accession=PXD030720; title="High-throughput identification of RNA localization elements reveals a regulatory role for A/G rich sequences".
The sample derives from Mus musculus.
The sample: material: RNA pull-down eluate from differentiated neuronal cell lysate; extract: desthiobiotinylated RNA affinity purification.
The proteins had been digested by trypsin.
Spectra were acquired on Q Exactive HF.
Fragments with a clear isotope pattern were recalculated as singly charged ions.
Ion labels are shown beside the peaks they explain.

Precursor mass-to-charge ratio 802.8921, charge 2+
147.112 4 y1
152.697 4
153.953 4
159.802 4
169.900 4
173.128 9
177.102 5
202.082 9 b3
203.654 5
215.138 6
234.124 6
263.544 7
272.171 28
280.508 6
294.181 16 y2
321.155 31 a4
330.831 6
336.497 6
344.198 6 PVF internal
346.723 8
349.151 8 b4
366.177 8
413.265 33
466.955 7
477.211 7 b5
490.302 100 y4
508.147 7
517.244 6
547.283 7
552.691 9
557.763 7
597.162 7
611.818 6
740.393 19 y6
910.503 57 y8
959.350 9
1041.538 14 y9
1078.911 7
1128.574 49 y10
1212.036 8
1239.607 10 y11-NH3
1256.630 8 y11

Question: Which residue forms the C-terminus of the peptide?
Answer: Lysine, K.

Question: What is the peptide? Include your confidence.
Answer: SGGFQSMGLSYPVFK (secure, 99%)

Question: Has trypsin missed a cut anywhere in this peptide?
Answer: None.